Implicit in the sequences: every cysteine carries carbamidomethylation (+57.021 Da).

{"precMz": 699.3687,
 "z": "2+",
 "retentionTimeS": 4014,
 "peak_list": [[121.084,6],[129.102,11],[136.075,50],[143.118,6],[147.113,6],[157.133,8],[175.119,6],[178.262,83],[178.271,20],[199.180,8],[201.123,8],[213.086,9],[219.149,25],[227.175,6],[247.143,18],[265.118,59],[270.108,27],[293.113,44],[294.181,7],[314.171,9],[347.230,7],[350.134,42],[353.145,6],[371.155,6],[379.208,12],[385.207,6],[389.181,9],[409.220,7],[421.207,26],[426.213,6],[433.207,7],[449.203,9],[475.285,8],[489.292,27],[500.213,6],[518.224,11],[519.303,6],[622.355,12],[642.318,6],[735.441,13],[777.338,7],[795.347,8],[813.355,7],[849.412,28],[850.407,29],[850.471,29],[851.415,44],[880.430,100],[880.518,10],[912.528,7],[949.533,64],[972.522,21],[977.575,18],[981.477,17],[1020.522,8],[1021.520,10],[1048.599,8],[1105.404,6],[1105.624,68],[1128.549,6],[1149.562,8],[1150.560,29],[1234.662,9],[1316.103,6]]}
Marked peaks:
- 147.113: y1
- 347.230: y3
- 475.285: y4
- 622.355: y5
- 735.441: y6
- 850.471: y7
- 949.533: y8
- 1048.599: y9
- 1105.624: y10
- 1234.662: y11
- 293.113: b2
- 350.134: b3
- 449.203: b4
- 129.102: y1-18
- 265.118: a2
- 421.207: a4
- 314.171: VVD internal
- 385.207: EGVV internal
- 136.075: immonium Y
Assignment: YEGVVDIFQTVK (confidence 0.99)
Formula: C65H100N14O20
Calculated monoisotopic mass: 1396.7238 Da
Error: -0.7 ppm
Backbone bonds with an ion: 10 of 11
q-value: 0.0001
Apparently also in the isolation window: GPDFTPAFADFGR/2 at m/z 699.33, with y1 175.119, b3 270.108, y3 379.208, b5 518.224, y8 880.430, y9 981.477, y10 1128.549

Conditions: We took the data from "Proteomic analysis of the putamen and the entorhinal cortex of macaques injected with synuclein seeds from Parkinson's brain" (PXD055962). Sample conditions: organism: Papio (baboon). Protease for the digest: trypsin. The mass spectrometer used was Orbitrap Fusion Lumos, with HCD as the fragmentation method.